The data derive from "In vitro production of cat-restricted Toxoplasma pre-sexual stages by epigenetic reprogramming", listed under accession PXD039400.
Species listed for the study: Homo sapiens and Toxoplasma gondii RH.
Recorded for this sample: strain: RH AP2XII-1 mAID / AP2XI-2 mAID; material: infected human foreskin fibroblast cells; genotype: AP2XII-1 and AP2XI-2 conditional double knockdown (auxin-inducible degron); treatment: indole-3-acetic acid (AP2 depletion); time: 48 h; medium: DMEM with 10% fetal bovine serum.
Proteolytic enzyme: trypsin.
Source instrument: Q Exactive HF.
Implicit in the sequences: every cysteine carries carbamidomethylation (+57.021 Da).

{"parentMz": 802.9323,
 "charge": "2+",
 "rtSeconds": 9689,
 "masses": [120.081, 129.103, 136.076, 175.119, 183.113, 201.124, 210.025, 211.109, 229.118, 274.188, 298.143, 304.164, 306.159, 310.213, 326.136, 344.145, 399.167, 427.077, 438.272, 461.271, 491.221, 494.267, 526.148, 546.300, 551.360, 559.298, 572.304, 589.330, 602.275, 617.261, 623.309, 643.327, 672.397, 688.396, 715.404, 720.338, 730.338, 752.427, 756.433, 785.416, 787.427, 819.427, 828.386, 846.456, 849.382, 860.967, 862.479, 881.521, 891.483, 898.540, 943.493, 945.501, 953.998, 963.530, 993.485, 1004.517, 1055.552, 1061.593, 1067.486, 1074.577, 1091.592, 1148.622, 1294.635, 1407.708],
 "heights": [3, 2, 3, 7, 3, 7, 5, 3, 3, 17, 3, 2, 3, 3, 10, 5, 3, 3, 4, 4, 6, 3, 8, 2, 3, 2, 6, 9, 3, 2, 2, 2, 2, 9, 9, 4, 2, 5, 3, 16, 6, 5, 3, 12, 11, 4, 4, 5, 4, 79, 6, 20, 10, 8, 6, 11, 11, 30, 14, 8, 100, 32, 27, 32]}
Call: EVDISYPLVQLNSK
Est. probability: 0.99
Formula: C72H117N17O24
Theoretical neutral mass: 1603.8457 Da
Precursor mass error: +2.7 ppm
Bond coverage: 8 of 13
Neutral mass: 1603.850 Da
Peak annotations: 129.103 (y1-H2O) | 136.076 (immonium Y) | 201.124 (a2) | 211.109 (b2-H2O) | 229.118 (b2) | 310.213 (internal-PLV) | 326.136 (b3-H2O) | 344.145 (b3) | 438.272 (internal-PLVQ) | 461.271 (y4) | 572.304 (y5-NH3) | 589.330 (y5) | 688.396 (y6) | 898.540 (y8) | 1061.593 (y9) | 1148.622 (y10)